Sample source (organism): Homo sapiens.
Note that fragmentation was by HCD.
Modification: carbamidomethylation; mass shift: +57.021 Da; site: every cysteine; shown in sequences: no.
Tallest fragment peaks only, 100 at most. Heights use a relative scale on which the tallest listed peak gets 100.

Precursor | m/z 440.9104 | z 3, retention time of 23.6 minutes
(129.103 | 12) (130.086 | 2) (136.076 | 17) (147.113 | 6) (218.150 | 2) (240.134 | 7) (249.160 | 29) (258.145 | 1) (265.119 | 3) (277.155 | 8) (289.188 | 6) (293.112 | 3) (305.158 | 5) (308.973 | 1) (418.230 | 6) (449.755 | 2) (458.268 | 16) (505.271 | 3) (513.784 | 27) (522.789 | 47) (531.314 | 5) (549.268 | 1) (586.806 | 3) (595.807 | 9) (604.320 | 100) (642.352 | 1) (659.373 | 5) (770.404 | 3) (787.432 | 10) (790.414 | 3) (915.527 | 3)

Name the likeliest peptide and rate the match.
IYEKQQLEAAK - 0.99

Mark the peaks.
{"y10++": 604.320, "y9++": 522.789, "a2": 249.160, "y9-H2O++": 513.784, "imm Y": 136.076, "y8++": 458.268, "y1-H2O": 129.103, "y7": 787.432, "y10-NH3++": 595.807, "b2": 277.155, "int EK-H2O": 240.134, "y4": 418.230, "y1": 147.113, "y3": 289.188, "y5": 531.314, "y6": 659.373, "y7-NH3": 770.404, "y8": 915.527, "int YE": 293.112, "int YE-CO": 265.119, "b6": 790.414, "y1-NH3": 130.086, "y2": 218.150, "y8-NH3++": 449.755, "int YEKQ": 549.268, "int EK": 258.145, "y6-NH3": 642.352}